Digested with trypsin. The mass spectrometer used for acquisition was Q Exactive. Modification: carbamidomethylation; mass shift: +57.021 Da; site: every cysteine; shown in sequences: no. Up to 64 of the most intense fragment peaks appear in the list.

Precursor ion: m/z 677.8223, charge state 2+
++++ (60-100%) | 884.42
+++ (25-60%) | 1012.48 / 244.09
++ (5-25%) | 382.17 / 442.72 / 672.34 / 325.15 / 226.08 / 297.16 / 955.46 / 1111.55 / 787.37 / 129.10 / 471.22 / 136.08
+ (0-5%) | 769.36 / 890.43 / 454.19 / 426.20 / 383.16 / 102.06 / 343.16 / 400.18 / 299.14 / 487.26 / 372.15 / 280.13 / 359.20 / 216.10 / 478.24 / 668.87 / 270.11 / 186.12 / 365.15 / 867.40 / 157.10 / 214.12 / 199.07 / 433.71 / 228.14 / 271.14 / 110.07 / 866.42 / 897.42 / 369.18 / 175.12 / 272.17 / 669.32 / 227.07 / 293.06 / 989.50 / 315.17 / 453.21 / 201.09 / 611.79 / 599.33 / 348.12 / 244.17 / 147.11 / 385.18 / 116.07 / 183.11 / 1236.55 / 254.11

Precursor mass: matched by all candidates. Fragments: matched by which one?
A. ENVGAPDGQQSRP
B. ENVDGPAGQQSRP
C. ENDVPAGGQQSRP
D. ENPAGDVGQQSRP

Best fit: A

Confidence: almost certain
Matched peaks: 116.07 [y1], 272.17 [y2], 359.20 [y3], 487.26 [y4], 672.34 [y6], 787.37 [y7], 884.42 [y8], 442.72 [y8++], 955.46 [y9], 478.24 [y9++], 1012.48 [y10], 1111.55 [y11], 244.09 [b2], 343.16 [b3], 400.18 [b4], 471.22 [b5], 769.36 [y7-H2O], 385.18 [y7-H2O++], 866.42 [y8-H2O], 867.40 [y8-NH3], 433.71 [y8-H2O++], 226.08 [b2-H2O], 227.07 [b2-NH3], 325.15 [b3-H2O], 382.17 [b4-H2O], 383.16 [b4-NH3], 453.21 [b5-H2O], 454.19 [b5-NH3], 102.06 [a1], 216.10 [a2], 315.17 [a3], 129.10 [internal-VG-CO], 157.10 [internal-VG], 186.12 [internal-NV-CO], 214.12 [internal-NV], 228.14 [internal-VGA], 270.11 [internal-PDG], 271.14 [internal-NVG]